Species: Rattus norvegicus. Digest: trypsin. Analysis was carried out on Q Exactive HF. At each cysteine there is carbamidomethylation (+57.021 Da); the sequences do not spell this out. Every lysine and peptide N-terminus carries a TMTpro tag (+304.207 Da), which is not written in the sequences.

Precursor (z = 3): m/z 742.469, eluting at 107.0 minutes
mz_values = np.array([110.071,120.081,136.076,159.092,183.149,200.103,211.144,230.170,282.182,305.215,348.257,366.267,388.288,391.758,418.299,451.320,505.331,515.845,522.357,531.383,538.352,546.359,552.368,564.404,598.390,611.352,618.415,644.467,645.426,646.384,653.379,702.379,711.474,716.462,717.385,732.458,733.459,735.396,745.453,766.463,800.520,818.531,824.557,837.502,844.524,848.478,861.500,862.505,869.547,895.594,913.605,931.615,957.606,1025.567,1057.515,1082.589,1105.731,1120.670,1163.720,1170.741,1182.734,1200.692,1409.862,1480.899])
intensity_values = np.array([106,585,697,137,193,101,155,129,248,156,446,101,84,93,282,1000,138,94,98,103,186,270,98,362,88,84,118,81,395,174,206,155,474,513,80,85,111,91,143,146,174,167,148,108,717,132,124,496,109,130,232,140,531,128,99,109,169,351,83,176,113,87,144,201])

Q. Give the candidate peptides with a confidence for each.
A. {"LQVAQLYPIAIFIK": "99%"}

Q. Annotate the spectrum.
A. y1 (451.320) | b5 (844.524) | immonium Y (136.076) | immonium F (120.081) | b6 (957.606) | b4 (716.462) | y3 (711.474) | b3 (645.426) | y2 (564.404) | b7 (1120.670) | b1 (418.299) | b2 (546.359) | internal PIA (282.182) | internal PI-CO (183.149) | y7 (1105.731) | whole tag (305.215) | internal PI (211.144) | y4 (824.557) | y5 (895.594) | internal AQ (200.103) | b8-NH3 (1200.692)

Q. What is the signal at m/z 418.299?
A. m/z 418.299: b1, the first residue (L), charge 1+.

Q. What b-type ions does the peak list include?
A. b1, b2, b3, b4, b5, b6 and b7.